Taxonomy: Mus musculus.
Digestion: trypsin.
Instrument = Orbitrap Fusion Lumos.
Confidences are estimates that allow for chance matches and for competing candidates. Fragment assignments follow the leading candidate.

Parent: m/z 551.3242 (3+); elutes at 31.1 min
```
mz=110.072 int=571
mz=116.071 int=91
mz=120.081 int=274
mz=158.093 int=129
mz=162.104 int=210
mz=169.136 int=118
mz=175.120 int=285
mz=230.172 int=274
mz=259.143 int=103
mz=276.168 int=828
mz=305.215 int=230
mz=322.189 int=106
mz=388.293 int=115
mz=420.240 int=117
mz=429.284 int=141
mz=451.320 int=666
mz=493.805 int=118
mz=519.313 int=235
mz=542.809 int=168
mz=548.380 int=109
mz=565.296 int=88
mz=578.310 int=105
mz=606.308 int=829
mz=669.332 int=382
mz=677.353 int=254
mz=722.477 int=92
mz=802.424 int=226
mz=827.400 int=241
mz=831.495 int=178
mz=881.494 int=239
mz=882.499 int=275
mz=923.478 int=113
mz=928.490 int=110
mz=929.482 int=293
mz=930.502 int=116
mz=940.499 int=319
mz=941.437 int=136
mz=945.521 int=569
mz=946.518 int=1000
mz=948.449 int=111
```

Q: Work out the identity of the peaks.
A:
ion	m/z
y1 +K(tmtpro)	451.320
y4 +GLT	722.477
b1 +(tmtpro)-D	420.240
b3 +GE	606.308
b5 +PV	802.424
b6 +Q	930.502
a3	578.310
tag ion	305.215

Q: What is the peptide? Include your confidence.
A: (tmtpro)-DGEPVQGLTK(tmtpro) [fairly high, 95%]

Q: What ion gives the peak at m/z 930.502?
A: Ion: b6. m/z: 930.502. Corresponds to the first 6 residues (DGEPVQ), charge 1+.

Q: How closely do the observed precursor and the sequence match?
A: From the calculated m/z, 551.3219, an error of +4.2 ppm follows.

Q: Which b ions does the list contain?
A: b1, b3, b5 and b6.

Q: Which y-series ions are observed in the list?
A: y1 and y4.